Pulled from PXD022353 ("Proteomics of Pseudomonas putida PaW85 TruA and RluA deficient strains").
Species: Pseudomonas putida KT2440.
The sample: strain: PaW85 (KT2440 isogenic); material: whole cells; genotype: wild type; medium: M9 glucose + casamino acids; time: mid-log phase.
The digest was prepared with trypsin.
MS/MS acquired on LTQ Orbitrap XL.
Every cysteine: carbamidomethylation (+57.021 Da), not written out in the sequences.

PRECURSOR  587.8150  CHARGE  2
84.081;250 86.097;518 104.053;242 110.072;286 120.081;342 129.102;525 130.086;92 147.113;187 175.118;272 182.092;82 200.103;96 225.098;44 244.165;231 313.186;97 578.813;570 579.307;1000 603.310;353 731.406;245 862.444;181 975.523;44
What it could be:
- QALMKGELER (prob. 99%)
Modifications: none
Bond coverage: 5 of 9
Precursor neutral mass: 1173.615 Da
Peak assignments: p-NH3++ (579.307), p-H2O++ (578.813), immonium L/I (86.097), y5 (603.310), y1 (175.118), immonium K-NH3 (84.081), y6 (731.406), immonium M (104.053), y7 (862.444), b3 (313.186), b2 (200.103), b2-H2O (182.092), y8 (975.523)